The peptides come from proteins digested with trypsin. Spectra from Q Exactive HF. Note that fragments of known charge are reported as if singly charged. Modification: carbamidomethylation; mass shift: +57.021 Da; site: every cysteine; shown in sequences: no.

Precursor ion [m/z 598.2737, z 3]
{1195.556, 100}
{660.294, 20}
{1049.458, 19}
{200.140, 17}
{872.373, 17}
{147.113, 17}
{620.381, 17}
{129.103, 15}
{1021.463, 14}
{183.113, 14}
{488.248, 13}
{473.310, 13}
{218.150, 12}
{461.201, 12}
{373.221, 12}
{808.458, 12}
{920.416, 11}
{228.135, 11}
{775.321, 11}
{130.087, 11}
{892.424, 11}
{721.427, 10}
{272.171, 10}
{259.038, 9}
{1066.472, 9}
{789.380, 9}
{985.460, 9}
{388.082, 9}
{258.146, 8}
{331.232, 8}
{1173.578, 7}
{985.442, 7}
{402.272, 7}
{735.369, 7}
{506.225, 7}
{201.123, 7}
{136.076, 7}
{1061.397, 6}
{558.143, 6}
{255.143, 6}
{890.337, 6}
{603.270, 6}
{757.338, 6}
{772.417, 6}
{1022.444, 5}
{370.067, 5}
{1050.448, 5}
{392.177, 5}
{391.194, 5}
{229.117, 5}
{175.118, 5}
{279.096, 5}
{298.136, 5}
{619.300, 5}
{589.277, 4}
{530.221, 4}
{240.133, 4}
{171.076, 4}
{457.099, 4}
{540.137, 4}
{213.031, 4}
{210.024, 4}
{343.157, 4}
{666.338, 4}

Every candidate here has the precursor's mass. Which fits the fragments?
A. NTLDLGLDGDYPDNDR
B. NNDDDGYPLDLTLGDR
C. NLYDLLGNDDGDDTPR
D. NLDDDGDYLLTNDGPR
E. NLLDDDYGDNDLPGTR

Best fit: C

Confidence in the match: 99%
Peak annotations:
ion	m/z
immonium Y	136.076
y1+	175.118
a2+	200.140
b2+	228.135
y2-NH3+	255.143
y2+	272.171
y3+	373.221
b3+	391.194
internal LYD	392.177
y4+	488.248
b4+	506.225
y5+	603.270
b5+	619.300
y6+	660.294
y7+	775.321
y8+	890.337
y10+	1061.397